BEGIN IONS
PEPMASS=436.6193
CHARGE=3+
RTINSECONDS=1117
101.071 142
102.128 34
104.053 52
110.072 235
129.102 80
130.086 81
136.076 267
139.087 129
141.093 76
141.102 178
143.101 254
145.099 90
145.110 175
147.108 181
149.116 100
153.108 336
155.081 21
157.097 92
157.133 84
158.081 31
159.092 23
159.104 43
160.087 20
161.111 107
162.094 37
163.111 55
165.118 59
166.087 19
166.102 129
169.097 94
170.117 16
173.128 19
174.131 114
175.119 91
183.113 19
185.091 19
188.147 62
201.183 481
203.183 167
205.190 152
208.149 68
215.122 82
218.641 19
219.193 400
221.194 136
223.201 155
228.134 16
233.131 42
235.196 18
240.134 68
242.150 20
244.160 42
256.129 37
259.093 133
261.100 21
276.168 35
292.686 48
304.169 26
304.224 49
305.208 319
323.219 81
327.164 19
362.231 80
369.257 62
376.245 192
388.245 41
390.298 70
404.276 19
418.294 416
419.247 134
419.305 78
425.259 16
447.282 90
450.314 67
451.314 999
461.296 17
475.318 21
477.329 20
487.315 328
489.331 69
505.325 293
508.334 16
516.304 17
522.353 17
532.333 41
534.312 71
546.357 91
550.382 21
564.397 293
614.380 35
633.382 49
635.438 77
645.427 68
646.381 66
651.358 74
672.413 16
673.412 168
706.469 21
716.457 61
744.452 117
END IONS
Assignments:
y1 +K[iTRAQ8plex]: 451.314
y2 +I: 564.397
y3 +A: 635.438
y4 +A: 706.469
b1 +[iTRAQ8plex]-I: 418.294
b2 +S: 505.325
b4 +PA: 673.412
b5 +A: 744.452
b2-H2O: 487.315
a1: 390.298
a2: 477.329
a5: 716.457
int. PAA: 240.134
int. SPA: 256.129
int. SPAA: 327.164
tag ion: 305.208
Candidate: [iTRAQ8plex]-ISPAAIK[iTRAQ8plex], likely; alternatively [iTRAQ8plex]-ISPAALK[iTRAQ8plex], long shot

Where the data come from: Proteins were proteolysed with trypsin. Recorded on Q Exactive.